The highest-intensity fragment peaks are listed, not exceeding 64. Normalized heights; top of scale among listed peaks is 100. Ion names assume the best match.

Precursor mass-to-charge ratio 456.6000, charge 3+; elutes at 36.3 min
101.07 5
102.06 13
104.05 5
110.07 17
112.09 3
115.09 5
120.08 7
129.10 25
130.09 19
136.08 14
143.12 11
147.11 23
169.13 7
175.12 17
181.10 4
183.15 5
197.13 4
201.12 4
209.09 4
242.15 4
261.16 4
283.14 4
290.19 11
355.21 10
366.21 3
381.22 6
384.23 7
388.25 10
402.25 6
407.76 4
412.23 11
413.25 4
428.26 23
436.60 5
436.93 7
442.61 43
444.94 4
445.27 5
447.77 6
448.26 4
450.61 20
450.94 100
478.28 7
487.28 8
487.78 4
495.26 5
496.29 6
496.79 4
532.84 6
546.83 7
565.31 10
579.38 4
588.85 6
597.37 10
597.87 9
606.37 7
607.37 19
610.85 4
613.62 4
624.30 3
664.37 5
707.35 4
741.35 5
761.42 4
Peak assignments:
- y1 +K, 147.11
- y4 +TMV, 478.28
- y5 +S, 565.31
- y6 +V, 664.37
- y7 +P, 761.42
- y7^2+, 381.22
- b2 +LS, 201.12
- b5 +RIH, 607.37
- b7^2+ +PV, 402.25
- b9^2+ +ST, 496.29
- y1-18, 129.10
- y1-17, 130.09
- b9-17^2+, 487.78
- a5, 579.38
- imm. M, 104.05
- imm. H, 110.07
- imm. R-17, 112.09
Rank 1: LSRIHPVSTMVK - high
PTMs: none
Precursor error: +2.0 ppm
Backbone bonds with an ion: 7 of 11
Measured neutral mass: 1366.778 Da
Termini: one end was not made by the enzyme

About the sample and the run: Material from Mus musculus was analysed. The peptides result from digestion with trypsin. Fragment spectra were generated by HCD and measured on Q Exactive HF.